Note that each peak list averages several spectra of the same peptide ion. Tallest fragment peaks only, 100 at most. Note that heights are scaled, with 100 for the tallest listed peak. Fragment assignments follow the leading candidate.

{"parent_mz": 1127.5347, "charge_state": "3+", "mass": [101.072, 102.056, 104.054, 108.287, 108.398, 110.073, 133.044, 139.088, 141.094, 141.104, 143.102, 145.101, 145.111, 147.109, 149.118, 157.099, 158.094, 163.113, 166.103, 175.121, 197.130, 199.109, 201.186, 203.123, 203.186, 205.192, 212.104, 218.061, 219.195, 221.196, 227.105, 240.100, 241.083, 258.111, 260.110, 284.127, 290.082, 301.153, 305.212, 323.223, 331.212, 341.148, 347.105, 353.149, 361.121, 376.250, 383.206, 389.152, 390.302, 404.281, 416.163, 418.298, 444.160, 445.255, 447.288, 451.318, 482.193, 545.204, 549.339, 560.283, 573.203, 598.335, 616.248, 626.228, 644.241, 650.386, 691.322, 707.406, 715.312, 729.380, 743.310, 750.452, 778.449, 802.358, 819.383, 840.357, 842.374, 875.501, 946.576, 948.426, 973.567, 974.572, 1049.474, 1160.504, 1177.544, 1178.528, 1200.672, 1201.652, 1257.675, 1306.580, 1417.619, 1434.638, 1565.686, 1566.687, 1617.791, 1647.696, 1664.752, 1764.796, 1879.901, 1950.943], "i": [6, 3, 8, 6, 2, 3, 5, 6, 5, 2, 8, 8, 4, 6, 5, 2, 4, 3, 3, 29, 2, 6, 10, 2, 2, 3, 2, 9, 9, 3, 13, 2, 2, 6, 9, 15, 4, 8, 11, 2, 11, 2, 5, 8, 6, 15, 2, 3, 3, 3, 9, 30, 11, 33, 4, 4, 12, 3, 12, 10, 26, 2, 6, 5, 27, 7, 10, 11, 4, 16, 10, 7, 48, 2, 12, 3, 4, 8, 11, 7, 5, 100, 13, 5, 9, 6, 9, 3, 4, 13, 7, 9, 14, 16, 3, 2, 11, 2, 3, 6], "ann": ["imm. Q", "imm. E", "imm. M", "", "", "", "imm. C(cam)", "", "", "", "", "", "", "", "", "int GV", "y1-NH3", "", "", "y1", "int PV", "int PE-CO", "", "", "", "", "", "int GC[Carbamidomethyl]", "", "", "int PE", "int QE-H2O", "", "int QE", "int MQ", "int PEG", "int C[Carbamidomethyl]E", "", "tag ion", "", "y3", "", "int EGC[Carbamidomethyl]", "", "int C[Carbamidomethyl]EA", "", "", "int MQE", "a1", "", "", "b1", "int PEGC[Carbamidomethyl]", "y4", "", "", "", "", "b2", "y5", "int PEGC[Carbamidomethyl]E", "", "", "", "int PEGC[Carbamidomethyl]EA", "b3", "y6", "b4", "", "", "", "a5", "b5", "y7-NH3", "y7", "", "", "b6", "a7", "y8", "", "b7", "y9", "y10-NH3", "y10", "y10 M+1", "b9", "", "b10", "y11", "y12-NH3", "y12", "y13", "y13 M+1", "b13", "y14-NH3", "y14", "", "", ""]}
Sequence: [iTRAQ8plex]-IMTGAPVPEGC[Carbamidomethyl]EAVVMQEQTEQMDNGVR (prob. 0.99)
Modifications: an iTRAQ 8-plex tag on the N-terminus and carbamidomethylation on C11 | Elemental formula: C132[13C]7H230N39[15N]O49S4 | Calculated monoisotopic mass: 3379.5823 Da | Share of listed intensity explained: 73% | Bond coverage: 23 of 27 | Protein match: Molybdopterin molybdenumtransferase (moeA, P12281) | Residues: 98-125 | Residues the ladder does not order: P8-E9, C11-A13, G26-V27

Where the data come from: The sample was obtained from Escherichia coli. Dissociation method: HCD.